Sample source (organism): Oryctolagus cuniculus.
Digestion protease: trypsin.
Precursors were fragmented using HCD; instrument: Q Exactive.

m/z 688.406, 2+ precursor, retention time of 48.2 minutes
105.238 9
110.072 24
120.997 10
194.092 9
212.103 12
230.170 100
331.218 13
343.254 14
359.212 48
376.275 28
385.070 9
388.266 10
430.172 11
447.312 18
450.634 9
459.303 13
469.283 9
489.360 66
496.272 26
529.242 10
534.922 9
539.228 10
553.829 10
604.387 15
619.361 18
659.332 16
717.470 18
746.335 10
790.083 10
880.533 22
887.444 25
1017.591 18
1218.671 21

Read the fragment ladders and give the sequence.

Taking the precursor at m/z 688.406 with its charge of 2+, we get a neutral mass of 1374.797 Da.

y series, read from the C-terminus, starting from water plus a proton (19.018):
y1 376.275: +357.257 = K(+229.16)
y2 489.360: +113.085 = L/I
y3 604.387: +115.027 = D
y4 717.470: +113.083 = L/I
y5 880.533: +163.063 = Y
y6 1017.591: +137.058 = H
From: last y ion; to: whole peptide (MH+); difference: 358.21 = E with the terminal +229.16

Reading from the N-terminal end, the b series starts at a proton (1.007):
b1 359.212: +358.205 = E with the terminal +229.16
b2 496.272: +137.060 = H
b3 659.332: +163.060 = Y
b5 887.444: +228.112 = a gap, perhaps D + L/I, or E + V, or M + P
MH+ less water exceeds the last b ion by 470.35, corresponding to a gap, perhaps K(+229.16) + L/I

The peptide in the match is (tmt)-EHYIDLK(tmt), at 1374.791 Da by calculation. These steps cannot tell L from I.

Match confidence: 0.99
Peak assignments:
- whole tag, 230.170
- y2, 489.360
- b1, 359.212
- y1, 376.275
- b2, 496.272
- b5, 887.444
- imm(H), 110.072
- y5, 880.533
- y4, 717.470
- y6, 1017.591
- b3, 659.332
- y3, 604.387
- a1, 331.218
- internal HYID, 529.242